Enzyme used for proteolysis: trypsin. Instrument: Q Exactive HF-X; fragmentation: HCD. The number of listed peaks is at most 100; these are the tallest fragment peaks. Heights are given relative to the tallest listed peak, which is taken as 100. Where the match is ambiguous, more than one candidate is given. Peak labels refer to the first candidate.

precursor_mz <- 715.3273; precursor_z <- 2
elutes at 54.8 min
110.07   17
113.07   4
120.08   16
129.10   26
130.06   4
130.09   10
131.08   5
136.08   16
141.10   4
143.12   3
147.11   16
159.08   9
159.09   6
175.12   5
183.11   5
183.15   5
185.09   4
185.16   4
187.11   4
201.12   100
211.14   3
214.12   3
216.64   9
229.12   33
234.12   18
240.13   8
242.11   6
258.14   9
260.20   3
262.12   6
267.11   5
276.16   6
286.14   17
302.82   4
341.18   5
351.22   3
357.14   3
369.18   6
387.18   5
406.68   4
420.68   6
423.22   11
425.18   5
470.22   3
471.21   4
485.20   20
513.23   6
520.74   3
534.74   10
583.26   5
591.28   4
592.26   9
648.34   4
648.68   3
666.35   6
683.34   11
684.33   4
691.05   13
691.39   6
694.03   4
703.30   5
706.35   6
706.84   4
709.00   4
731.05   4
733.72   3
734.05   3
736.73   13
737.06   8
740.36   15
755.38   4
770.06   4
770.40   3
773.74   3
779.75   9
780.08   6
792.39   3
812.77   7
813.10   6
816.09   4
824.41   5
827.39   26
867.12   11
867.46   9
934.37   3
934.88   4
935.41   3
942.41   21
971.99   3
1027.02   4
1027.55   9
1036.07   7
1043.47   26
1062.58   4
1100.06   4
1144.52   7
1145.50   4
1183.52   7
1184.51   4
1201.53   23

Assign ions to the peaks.
y1 147.11, y2 276.16, y3 423.22, y5 683.34, y6 740.36, y7 827.39, y8 942.41, y9 1043.47, y10 1144.52, y11 1201.53, b2 229.12, b3 286.14, b4 387.18, y1-H2O 129.10, y1-NH3 130.09, y9-H2O++ 513.23, y11-H2O 1183.52, y11-NH3 1184.51, y11-H2O++ 592.26, b4-H2O 369.18, b5-H2O 470.22, a2 201.12, a3 258.14, internal GT-CO 131.08, internal GT 159.08, internal SGP 242.11, internal DSGP 357.14, imm(F) 120.08, imm(Y) 136.08

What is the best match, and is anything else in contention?
DLGTTDSGPYFEK [99%]

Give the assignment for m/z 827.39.
The annotation at m/z 827.39 is y7, which stands for the last 7 residues (SGPYFEK), charge 1+.

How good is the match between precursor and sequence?
By calculation the m/z is 715.3277, which means an error of -0.6 ppm.

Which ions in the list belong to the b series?
b2, b3 and b4.

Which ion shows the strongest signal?
m/z 201.12 is a2: the first 2 residues (DL), charge 1+, minus CO.